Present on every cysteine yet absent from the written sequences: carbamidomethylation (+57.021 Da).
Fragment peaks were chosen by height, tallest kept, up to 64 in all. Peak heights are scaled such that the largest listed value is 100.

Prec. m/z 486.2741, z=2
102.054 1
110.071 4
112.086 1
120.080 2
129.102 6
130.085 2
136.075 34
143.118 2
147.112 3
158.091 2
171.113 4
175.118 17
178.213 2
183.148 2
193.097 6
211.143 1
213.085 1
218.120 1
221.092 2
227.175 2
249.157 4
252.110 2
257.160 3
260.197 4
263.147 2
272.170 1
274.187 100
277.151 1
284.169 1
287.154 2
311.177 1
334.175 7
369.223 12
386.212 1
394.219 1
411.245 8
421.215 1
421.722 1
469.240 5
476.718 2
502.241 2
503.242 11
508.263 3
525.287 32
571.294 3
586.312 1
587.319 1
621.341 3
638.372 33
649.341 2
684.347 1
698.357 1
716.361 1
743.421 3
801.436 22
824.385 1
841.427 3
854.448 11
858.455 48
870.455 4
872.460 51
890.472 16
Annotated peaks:
ion	m/z
y1 +R	175.118
y2 +V	274.187
y3 +H	411.245
y4 +N	525.287
y4^2	263.147
y5 +L	638.372
y6 +Y	801.436
y7 +G	858.455
b2 +LG	171.113
b3 +Y	334.175
b6 +LNH	698.357
y1-NH3	158.091
y2-NH3	257.160
y3-NH3	394.219
y4-NH3	508.263
y5-NH3	621.341
y5-NH3^2	311.177
y7-NH3	841.427
y7-NH3^2	421.215
a2	143.118
int(GY-CO)	193.097
int(GY)	221.092
int(NH)	252.110
imm. H	110.071
imm. R-NH3	112.086
imm. Y	136.075
Candidate: LGYLNHVR
How sure: confident
Also possible: n/a
Mods: none
Chemical formula: C44H70N14O11
Calculated mass: 970.5348 Da
Error: -1.2 ppm
Backbone bonds with an ion: 7 of 7
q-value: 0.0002
Observed mass: 970.534 Da
Order not shown by the fragments: none

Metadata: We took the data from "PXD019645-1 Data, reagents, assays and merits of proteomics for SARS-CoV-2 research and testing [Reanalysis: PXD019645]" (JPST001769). Digestion: trypsin. Instrument used: Orbitrap Fusion Lumos.